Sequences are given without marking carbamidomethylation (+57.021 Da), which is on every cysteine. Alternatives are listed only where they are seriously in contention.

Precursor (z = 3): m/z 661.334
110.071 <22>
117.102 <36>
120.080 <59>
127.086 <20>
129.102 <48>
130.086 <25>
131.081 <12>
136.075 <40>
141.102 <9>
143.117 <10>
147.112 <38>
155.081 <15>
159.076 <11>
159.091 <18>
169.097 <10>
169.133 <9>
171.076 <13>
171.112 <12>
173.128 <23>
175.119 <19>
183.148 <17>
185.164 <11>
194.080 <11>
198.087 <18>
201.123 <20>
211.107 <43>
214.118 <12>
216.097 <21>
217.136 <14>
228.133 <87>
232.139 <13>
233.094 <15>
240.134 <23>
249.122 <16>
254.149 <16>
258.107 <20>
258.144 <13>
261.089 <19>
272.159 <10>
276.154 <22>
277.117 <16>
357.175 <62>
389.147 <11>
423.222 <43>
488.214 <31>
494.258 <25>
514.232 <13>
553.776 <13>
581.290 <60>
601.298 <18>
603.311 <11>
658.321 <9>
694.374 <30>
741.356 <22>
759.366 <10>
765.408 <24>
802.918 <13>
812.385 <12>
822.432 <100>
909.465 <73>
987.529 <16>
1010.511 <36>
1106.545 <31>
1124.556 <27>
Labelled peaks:
* 147.11 = y1+
* 276.15 = y2+
* 423.22 = y3+
* 494.26 = y4+
* 581.29 = y5+
* 694.37 = y6+
* 765.41 = y7+
* 822.43 = y8+
* 909.47 = y9+
* 1010.51 = y10+
* 1124.56 = y11+
* 228.13 = b2+
* 357.18 = b3+
* 488.21 = b4+
* 601.30 = b5+
* 658.32 = b6+
* 759.37 = b7+
* 129.10 = y1-H2O+
* 130.09 = y1-NH3+
* 258.14 = y2-H2O+
* 1106.55 = y11-H2O+
* 553.78 = y11-H2O++
* 603.31 = y12-H2O++
* 211.11 = b2-NH3+
* 741.36 = b7-H2O+
* 131.08 = int GT-CO
* 143.12 = int IG-CO
* 159.08 = int GT
* 171.11 = int IG
* 173.13 = int TV-CO
* 198.09 = int NT-H2O
* 201.12 = int TV
* 214.12 = int VN
* 216.10 = int NT
* 233.09 = int EM-CO
* 249.12 = int FE-CO
* 254.15 = int IGT-H2O
* 258.11 = int QE
* 261.09 = int EM
* 272.16 = int IGT
* 277.12 = int FE
* 389.15 = int QEM
* 120.08 = imm F
Peptide candidates:
- VQEMIGTVNTSGALSAFEK, firm
PTMs: none
Theoretical neutral mass: 1980.9826 Da
Bonds covered: 17 of 18
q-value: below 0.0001
Residues the ladder does not order: V1-Q2

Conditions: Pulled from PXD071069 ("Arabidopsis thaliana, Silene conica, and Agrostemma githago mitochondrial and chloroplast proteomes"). Recorded for this sample: organism: Arabidopsis thaliana; strain: Col-0; material: purified chloroplasts from rosette leaves; time: about 9 weeks after sowing; medium: potting mix, short day (10 h light); extract: PreOmics iST lysis, S-trap tryptic digest. Cleaved with trypsin. Setup: Q Exactive HF, HCD.